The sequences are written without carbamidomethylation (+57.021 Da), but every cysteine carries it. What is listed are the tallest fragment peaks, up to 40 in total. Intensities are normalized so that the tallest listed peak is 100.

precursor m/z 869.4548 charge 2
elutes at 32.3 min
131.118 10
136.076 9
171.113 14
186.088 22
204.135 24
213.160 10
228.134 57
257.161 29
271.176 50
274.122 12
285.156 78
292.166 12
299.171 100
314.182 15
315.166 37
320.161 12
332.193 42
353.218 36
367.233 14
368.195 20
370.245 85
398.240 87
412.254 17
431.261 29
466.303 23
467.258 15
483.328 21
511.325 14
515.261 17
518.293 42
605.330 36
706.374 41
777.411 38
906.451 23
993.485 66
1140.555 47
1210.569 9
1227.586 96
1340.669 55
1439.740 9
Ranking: unidentified
Precursor neutral mass: 1736.895 Da

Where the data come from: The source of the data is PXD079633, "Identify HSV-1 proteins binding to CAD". Sampled organism(s): Homo sapiens. The study asks which herpes simplex virus 1 proteins bind the host enzyme CAD, which HSV-1 activates to drive pyrimidine synthesis and RelA deamidation. HEK293T cells expressing Flag-tagged CAD were infected with HSV-1, and CAD complexes were pulled down with anti-Flag beads (IgG beads as control) for LC-MS/MS identification of interacting proteins. Recorded for this sample: strain: HEK293T; material: cell lysate; genotype: overexpression of Flag-tagged CAD; treatment: HSV-1 infection. Digestion of the proteins employed trypsin. Spectra from Q Exactive, fragmentation method HCD.